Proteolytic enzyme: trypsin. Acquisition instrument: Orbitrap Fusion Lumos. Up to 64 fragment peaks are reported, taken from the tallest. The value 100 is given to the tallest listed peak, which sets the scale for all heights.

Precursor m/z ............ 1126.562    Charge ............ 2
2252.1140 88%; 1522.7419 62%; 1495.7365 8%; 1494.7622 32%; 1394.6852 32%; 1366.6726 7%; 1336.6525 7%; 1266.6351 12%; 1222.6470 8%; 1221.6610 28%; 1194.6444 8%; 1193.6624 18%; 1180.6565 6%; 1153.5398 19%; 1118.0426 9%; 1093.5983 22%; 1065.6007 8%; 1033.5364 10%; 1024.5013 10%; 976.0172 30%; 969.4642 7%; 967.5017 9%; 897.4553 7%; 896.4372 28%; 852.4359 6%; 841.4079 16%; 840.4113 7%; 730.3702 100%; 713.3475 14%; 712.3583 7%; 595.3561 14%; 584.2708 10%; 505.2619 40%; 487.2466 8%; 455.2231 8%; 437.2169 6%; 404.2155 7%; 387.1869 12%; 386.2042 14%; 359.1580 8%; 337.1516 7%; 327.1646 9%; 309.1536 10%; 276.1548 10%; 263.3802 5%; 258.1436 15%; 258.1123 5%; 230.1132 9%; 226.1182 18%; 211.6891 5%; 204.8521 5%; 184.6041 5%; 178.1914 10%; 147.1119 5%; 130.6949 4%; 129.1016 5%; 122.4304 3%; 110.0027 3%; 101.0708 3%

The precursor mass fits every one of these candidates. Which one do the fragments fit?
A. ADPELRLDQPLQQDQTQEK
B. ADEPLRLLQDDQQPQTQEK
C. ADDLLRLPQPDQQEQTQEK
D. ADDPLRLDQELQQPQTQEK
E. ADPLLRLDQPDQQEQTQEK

Choose D, ADDPLRLDQELQQPQTQEK.

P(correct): 99%
Identified fragments:
mz,ion
101.0708,immonium Q
129.1016,y1-H2O
147.1119,y1
226.1182,int(QP)
230.1132,int(QT)
258.1436,y2-H2O
276.1548,y2
309.1536,int(PQT-H2O)
327.1646,int(PQT)
386.2042,y3-H2O
387.1869,y3-NH3
404.2155,y3
455.2231,int(QPQT)
487.2466,y4-H2O
505.2619,y4
595.3561,int(PLRLD)
712.3583,y6-H2O
713.3475,y6-NH3
730.3702,y6
840.4113,y7-H2O
841.4079,y7-NH3
896.4372,b8
967.5017,y16-NH3++
969.4642,y8-NH3
976.0172,y16++
1024.5013,b9
1033.5364,y17++
1118.0426,precursor-NH3++
1153.5398,b10
1266.6351,b11
1394.6852,b12
1522.7419,b13
2252.1140,precursor